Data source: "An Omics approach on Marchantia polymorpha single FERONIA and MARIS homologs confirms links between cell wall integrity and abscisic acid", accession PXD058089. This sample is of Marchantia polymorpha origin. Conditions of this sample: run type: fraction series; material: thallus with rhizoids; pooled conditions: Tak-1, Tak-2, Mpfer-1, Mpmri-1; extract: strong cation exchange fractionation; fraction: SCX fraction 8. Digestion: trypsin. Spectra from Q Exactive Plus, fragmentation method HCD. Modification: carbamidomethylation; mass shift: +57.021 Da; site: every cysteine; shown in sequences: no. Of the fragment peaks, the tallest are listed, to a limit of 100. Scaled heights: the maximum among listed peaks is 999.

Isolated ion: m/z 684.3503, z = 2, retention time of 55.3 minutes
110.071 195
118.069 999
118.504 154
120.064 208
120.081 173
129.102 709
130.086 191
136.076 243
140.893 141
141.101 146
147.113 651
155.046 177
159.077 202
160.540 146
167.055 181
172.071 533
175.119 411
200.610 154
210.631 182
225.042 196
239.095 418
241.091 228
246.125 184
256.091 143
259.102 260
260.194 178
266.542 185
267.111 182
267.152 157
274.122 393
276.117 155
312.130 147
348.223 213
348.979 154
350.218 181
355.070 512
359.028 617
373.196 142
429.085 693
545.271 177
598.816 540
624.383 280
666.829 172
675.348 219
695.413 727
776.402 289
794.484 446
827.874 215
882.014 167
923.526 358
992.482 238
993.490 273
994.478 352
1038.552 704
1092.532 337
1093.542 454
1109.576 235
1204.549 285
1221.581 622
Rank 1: GNSADEVAHNLLK (secure)
Theoretical neutral mass: 1366.6841 Da; Error: +1.4 ppm; Explained intensity: 42%; Cleavages seen: 9 of 12; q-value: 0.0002
Annotated peaks: [(110.071, "immonium H"), (129.102, "y1-H2O"), (130.086, "y1-NH3"), (147.113, "y1"), (155.046, "b2-NH3"), (172.071, "b2"), (241.091, "b3-H2O"), (259.102, "b3"), (260.194, "y2"), (312.130, "b4-H2O"), (598.816, "y11++"), (624.383, "y5"), (675.348, "prec-H2O++"), (695.413, "y6"), (794.484, "y7"), (923.526, "y8"), (1038.552, "y9"), (1109.576, "y10"), (1204.549, "b12-NH3"), (1221.581, "b12")]